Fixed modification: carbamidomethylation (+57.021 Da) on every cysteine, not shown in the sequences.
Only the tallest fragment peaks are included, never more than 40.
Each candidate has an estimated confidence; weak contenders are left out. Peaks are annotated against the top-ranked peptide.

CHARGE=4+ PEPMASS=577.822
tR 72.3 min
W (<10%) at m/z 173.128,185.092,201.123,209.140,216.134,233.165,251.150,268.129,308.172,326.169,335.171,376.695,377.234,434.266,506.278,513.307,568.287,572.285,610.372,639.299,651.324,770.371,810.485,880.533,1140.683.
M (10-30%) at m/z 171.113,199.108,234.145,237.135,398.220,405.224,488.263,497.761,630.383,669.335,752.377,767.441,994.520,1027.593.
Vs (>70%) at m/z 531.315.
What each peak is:
  234.145 y2+ +SK
  434.266 y4+ +SI
  531.315 y5+ +P
  630.383 y6+ +V
  767.441 y7+ +H
  880.533 y8+ +L
  1027.593 y9+ +F
  1140.683 y10+ +L
  199.108 b2+ +TP
  506.278 b5+ +GLH
  669.335 b6+ +Y
  335.171 b6++
  216.134 y2-H2O+
  513.307 y5-H2O+
  488.263 b5-H2O+
  651.324 b6-H2O+
  326.169 b6-H2O++
  752.377 b7-H2O+
  376.695 b7-H2O++
  171.113 a2+
  173.128 int. SI-CO
  185.092 int. PS
  201.123 int. SI
  209.140 int. HV-CO
  237.135 int. HV
  251.150 int. LH
  308.172 int. GLH
  398.220 int. FLH
  405.224 int. PGLH
  568.287 int. PGLHY
Proposed peptide: TPGLHYTPTSILFLHVPSISK (firm)
Molecular formula: C109H170N26O29; Theoretical neutral mass: 2307.2627 Da; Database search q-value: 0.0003; Order not shown by the fragments: T1-P2, G3-H5, T7-I11, S18-I19, S20-K21

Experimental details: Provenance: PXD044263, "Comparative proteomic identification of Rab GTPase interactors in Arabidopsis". The sample comes from Arabidopsis thaliana. Experimental condition: strain: Col-0; material: roots; treatment: naphthyl acetic acid; dose: 5 µM; time: 3 days after treatment (17 days growth); medium: 0.3x Murashige and Skoog, 1% sucrose, liquid; extract: anti-GFP co-immunoprecipitation of crosslinked microsomes. For digestion, trypsin was used. Note that the instrument was Q Exactive.